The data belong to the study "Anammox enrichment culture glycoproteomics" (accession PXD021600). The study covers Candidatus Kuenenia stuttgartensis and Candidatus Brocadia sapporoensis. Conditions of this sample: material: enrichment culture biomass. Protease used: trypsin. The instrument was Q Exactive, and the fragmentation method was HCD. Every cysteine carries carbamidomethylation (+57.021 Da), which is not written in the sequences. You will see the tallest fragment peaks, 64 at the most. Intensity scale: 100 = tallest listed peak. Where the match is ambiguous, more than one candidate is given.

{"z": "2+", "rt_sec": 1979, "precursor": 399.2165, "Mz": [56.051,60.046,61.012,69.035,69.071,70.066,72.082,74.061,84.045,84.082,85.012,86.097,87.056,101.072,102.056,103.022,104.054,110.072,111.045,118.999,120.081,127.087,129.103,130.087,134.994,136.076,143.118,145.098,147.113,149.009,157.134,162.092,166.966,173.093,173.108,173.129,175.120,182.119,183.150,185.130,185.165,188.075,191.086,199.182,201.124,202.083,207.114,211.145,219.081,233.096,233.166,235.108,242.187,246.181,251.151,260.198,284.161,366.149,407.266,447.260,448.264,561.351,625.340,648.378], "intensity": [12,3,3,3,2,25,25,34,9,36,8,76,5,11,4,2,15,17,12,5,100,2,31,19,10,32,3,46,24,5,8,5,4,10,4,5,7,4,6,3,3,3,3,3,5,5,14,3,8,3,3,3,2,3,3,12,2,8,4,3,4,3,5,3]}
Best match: TASMFLK [0.90]
Formula: C36H60N8O10S; Theoretical neutral mass: 796.4153 Da; Error: +3.9 ppm; Share of listed intensity explained: 59%; Cleavages seen: 4 of 6; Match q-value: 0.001; Organism: Kuenenia stuttgartiensis; Residues whose order the peaks leave open: T1-A2, S3-M4
Interpreted peaks: 60.05 is S immonium | 74.06 is a1 | 84.08 is K-17 immonium | 86.10 is L/I immonium | 104.05 is M immonium | 120.08 is F immonium | 129.10 is y1-18 | 130.09 is y1-17 | 145.10 is a2 | 147.11 is y1 | 173.09 is b2 | 191.09 is int SM-28 | 219.08 is int SM | 242.19 is y2-18 | 260.20 is y2 | 366.15 is int SMF | 407.27 is y3 | 625.34 is y5